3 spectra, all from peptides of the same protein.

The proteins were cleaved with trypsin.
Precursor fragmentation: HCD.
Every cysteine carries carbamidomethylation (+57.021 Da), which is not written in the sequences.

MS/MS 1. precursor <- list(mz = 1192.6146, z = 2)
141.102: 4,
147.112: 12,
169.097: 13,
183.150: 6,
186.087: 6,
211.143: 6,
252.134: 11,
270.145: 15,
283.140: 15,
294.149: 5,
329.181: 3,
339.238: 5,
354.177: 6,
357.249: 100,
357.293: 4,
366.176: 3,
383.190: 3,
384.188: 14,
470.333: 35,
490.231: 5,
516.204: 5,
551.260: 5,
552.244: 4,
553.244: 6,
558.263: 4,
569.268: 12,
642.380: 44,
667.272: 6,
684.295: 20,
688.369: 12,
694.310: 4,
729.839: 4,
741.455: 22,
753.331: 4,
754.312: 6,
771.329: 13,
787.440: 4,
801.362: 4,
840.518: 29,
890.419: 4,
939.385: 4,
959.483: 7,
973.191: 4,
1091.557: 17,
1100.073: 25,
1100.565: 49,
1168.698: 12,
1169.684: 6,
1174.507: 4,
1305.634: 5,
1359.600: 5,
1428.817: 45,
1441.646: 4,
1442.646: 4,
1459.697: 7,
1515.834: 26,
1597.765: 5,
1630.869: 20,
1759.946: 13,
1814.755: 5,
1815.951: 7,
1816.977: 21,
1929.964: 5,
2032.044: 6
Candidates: {"NAPATNGGADSPYTQVVVGDIPLK": "99%"}
Peak labels: 147.112 -> y1; 357.249 -> y3; 470.333 -> y4; 642.380 -> y6; 741.455 -> y7; 840.518 -> y8; 1168.698 -> y11; 1428.817 -> y13; 1515.834 -> y14; 1630.869 -> y15; 1815.951 -> y18; 1100.073 -> y22++; 186.087 -> b2; 283.140 -> b3; 354.177 -> b4; 569.268 -> b6; 339.238 -> y3-H2O; 1091.557 -> y22-NH3++; 551.260 -> b6-H2O; 552.244 -> b6-NH3; 939.385 -> b11-NH3; 141.102 -> internal-AP-CO; 169.097 -> internal-AP; 183.150 -> internal-IP-CO; 211.143 -> internal-IP; 252.134 -> internal-PAT-H2O; 270.145 -> internal-PAT; 329.181 -> internal-TQV; 383.190 -> internal-GDIP; 384.188 -> internal-PATN; 490.231 -> internal-PYTQ; 688.369 -> internal-PYTQVV; 1100.565 -> y22++ isotope

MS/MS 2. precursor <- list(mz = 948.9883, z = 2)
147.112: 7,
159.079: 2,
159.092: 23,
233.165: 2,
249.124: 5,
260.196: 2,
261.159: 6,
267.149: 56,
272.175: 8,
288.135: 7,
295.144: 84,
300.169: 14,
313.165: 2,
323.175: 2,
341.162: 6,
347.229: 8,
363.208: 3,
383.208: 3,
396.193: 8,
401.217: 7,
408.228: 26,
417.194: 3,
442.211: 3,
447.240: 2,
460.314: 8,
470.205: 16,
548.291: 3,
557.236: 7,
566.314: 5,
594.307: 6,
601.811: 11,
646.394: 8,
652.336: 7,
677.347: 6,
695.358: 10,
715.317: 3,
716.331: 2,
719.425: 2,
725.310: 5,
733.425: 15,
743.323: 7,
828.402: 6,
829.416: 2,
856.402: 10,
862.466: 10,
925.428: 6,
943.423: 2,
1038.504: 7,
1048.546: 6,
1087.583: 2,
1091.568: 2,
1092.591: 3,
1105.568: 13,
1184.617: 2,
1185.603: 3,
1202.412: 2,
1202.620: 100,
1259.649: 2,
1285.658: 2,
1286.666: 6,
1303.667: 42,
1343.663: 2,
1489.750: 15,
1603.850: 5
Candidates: {"FFLWTPGWESWLSIK": "99%"}
Peak labels: 147.112 -> y1; 260.196 -> y2; 347.229 -> y3; 460.314 -> y4; 646.394 -> y5; 733.425 -> y6; 862.466 -> y7; 1048.546 -> y8; 1105.568 -> y9; 1202.620 -> y10; 601.811 -> y10++; 1303.667 -> y11; 652.336 -> y11++; 1489.750 -> y12; 295.144 -> b2; 408.228 -> b3; 594.307 -> b4; 695.358 -> b5; 1184.617 -> y10-H2O; 1185.603 -> y10-NH3; 1285.658 -> y11-H2O; 677.347 -> b5-H2O; 267.149 -> a2; 566.314 -> a4; 233.165 -> internal-FL-CO; 261.159 -> internal-FL; 272.175 -> internal-LW-CO; 288.135 -> internal-WT; 300.169 -> internal-LW; 341.162 -> internal-PGW; 383.208 -> internal-LWT-H2O; 401.217 -> internal-LWT; 442.211 -> internal-WTPG; 447.240 -> internal-FLW; 470.205 -> internal-PGWE; 557.236 -> internal-PGWES; 159.092 -> imm. W

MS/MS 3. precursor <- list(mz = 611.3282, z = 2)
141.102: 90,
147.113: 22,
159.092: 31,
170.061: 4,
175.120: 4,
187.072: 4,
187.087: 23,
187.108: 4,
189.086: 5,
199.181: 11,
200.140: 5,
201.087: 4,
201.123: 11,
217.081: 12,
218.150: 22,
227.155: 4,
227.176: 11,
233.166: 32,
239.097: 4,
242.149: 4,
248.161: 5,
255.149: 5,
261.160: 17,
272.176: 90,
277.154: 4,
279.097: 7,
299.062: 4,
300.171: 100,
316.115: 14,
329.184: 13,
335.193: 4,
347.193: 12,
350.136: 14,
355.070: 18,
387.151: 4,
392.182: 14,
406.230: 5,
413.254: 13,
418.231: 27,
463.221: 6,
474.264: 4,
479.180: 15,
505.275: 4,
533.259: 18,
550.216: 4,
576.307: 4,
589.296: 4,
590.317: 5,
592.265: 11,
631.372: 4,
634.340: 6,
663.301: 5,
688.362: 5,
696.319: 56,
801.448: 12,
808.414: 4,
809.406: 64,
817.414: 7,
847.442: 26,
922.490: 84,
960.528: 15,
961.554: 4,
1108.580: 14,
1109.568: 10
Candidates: {"IWIIYDAEAK": "99%"}
Peak labels: 147.113 -> y1; 218.150 -> y2; 347.193 -> y3; 418.231 -> y4; 533.259 -> y5; 696.319 -> y6; 809.406 -> y7; 922.490 -> y8; 300.171 -> b2; 413.254 -> b3; 200.140 -> y2-H2O; 201.123 -> y2-NH3; 329.184 -> y3-H2O; 272.176 -> a2; 187.072 -> internal-DA; 199.181 -> internal-II-CO; 201.087 -> internal-AE; 227.176 -> internal-II; 277.154 -> internal-IY; 279.097 -> internal-YD; 316.115 -> internal-DAE; 350.136 -> internal-YDA; 387.151 -> internal-DAEA; 392.182 -> internal-IYD; 463.221 -> internal-IYDA; 479.180 -> internal-YDAE; 159.092 -> imm. W

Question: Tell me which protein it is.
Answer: PilZ domain-containing protein (B9G79_16480, A0A1Z3NC90, Bdellovibrio bacteriovorus).

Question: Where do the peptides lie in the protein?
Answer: IWIIYDAEAK (7-16), FFLWTPGWESWLSIK (42-56), NAPATNGGADSPYTQVVVGDIPLK (93-116).

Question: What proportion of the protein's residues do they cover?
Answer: Covered residues: 49/285 (17%).